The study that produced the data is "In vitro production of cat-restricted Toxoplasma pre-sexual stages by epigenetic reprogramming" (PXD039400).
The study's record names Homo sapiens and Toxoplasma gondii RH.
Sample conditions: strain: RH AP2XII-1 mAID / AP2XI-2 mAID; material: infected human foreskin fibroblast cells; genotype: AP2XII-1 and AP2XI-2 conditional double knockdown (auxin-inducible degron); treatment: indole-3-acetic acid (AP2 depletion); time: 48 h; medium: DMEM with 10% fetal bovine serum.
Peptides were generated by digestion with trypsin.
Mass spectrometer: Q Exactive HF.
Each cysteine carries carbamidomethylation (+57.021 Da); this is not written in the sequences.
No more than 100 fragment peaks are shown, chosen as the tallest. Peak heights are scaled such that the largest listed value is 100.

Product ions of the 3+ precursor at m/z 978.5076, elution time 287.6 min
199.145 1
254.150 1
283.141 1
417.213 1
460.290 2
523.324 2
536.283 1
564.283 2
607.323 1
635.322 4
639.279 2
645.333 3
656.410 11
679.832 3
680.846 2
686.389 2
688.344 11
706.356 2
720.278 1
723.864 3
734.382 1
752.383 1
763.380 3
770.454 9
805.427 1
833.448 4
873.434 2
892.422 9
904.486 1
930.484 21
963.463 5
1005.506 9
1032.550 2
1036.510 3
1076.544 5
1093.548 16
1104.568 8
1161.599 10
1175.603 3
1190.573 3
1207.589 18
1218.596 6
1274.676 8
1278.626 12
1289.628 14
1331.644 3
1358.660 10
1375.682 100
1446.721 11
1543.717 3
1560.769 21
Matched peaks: b2 = 199.145, internal PGV = 254.150, internal NAP = 283.141, internal PGVY = 417.213, y4 = 460.290, b6 = 523.324, internal PGVYF = 564.283, internal PGVYFA = 635.322, y6 = 656.410, y12-NH3²⁺ = 679.832, b7 = 686.389, y12²⁺ = 688.344, internal PANYCN = 720.278, y13²⁺ = 723.864, y7 = 770.454, b8 = 833.448, b9 = 904.486, y8 = 930.484, b10 = 1032.550, y9 = 1093.548, b11 = 1161.599, y10-NH3 = 1190.573, y10 = 1207.589, b12 = 1274.676, y11 = 1278.626, y12-NH3 = 1358.660, y12 = 1375.682, y13 = 1446.721, y14 = 1560.769
Sequences that fit:
* VVAPGVYFAQELVNAPANYCNPVTLAR - 99%
Chemical formula: C133H205N35O38S
Mass error: +3.6 ppm
Intensity explained: 77%
Bonds covered: 18 of 26